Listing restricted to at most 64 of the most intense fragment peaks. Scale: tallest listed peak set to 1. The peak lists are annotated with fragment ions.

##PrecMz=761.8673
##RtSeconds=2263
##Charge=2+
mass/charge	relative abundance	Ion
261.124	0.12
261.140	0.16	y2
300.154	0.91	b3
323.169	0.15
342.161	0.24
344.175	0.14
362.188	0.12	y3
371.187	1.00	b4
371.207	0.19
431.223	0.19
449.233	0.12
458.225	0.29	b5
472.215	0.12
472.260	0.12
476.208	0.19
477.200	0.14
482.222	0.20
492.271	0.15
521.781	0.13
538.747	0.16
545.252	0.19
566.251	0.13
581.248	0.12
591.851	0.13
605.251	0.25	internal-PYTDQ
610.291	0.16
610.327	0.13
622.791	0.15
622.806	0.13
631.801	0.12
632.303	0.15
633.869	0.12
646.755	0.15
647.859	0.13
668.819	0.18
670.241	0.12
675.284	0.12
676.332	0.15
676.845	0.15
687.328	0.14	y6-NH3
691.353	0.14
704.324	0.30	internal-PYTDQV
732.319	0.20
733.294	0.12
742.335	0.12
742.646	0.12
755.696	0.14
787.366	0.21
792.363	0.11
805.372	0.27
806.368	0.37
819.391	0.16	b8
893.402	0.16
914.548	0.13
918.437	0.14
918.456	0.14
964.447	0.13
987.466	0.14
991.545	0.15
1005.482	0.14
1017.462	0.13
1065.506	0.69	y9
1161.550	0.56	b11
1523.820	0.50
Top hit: DLAASPYTDQVTLE
Confidence in the match: 80%
Other possibilities: nothing close

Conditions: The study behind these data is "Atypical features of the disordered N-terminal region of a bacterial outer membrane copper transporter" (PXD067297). The sample originates from Caulobacter vibrioides NA1000. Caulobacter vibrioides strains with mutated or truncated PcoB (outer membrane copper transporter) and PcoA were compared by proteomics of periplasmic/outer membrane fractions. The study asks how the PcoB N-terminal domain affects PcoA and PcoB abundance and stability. The proteins were cleaved with trypsin. Acquired on timsTOF Pro.